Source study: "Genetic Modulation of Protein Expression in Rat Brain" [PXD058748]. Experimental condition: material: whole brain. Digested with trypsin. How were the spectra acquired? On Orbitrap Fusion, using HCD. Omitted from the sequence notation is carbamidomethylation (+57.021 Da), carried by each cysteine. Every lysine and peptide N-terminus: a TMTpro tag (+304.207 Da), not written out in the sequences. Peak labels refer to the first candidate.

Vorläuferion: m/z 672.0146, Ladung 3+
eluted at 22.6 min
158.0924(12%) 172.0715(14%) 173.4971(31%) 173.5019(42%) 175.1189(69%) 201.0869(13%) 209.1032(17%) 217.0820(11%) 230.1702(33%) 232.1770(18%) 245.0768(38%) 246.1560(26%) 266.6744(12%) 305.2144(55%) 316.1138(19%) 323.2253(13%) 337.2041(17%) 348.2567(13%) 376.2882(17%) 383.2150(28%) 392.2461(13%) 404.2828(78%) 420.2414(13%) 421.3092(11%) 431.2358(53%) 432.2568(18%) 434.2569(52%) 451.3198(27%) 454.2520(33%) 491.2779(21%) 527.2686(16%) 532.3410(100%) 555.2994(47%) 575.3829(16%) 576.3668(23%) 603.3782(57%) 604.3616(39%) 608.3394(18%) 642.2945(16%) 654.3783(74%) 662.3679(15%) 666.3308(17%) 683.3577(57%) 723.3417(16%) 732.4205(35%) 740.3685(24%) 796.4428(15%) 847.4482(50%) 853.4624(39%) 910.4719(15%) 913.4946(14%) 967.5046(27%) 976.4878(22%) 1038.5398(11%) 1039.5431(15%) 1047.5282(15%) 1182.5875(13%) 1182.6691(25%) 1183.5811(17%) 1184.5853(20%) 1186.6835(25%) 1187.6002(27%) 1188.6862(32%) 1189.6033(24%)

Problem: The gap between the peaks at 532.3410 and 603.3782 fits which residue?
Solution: gap=71.0372; residue=alanine (A); residue mass=71.0371

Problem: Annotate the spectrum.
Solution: 175.1189 = y1 +R, 246.1560 = y2 +A, 383.2150 = y3 +H, 454.2520 = y4 +A, 555.2994 = y5 +T, 683.3577 = y6 +Q, 796.4428 = y7 +L, 853.4624 = y8 +G, 967.5046 = y9 +N, 1038.5398 = y10 +A, 404.2828 = b1 +V, 532.3410 = b2 +Q, 603.3782 = b3 +A, 732.4205 = b4 +E, 847.4482 = b5 +D, 976.4878 = b6 +E, 1047.5282 = b7 +A, 158.0924 = y1-NH3, 376.2882 = a1, 575.3829 = a3, 172.0715 = internal NG, 201.0869 = internal AE, 209.1032 = internal AH, 217.0820 = internal ED-CO, 245.0768 = internal ED, 316.1138 = internal AED, 305.2144 = whole tag

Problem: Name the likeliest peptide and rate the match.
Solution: VQAEDEANGLQTAHAR, probability 0.99

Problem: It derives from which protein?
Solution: CAP-Gly domain-containing linker protein 1 (Clip1, Q9JK25), residues 128 to 143; number of other genes with the same peptide: 1.